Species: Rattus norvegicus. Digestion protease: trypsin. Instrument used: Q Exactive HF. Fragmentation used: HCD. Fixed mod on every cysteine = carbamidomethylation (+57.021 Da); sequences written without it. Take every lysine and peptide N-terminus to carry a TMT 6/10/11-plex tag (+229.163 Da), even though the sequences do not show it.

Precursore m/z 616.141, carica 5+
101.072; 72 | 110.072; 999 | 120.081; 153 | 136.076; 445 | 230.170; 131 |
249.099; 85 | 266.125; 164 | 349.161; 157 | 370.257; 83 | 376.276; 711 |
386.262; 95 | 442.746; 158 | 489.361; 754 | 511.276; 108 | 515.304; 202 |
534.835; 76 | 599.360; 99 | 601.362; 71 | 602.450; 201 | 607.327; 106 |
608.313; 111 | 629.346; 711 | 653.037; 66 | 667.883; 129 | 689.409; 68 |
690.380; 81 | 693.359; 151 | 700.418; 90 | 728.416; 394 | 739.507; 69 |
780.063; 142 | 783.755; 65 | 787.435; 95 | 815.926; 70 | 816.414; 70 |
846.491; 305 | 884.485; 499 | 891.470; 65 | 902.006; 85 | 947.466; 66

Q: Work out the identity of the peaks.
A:
ion	m/z
y1+	376.28
y2+	489.36
y3+	602.45
y4+	739.51
y4++	370.26
y7++	534.84
y8++	599.36
y9++	667.88
y12++	846.49
y14+++	653.04
y17+++	783.76
b2+	386.26
b3+	515.30
b4+	629.35
b5+	728.42
b6+	891.47
b10++	693.36
b18+++	780.06
y13-NH3++	902.01
a5+	700.42
internal QH	266.13
immonium Q	101.07
immonium H	110.07
immonium F	120.08
immonium Y	136.08
tag ion	230.17

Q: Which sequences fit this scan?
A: GVENVYTQHQPFLHETLDHLIK
Reliability: 99%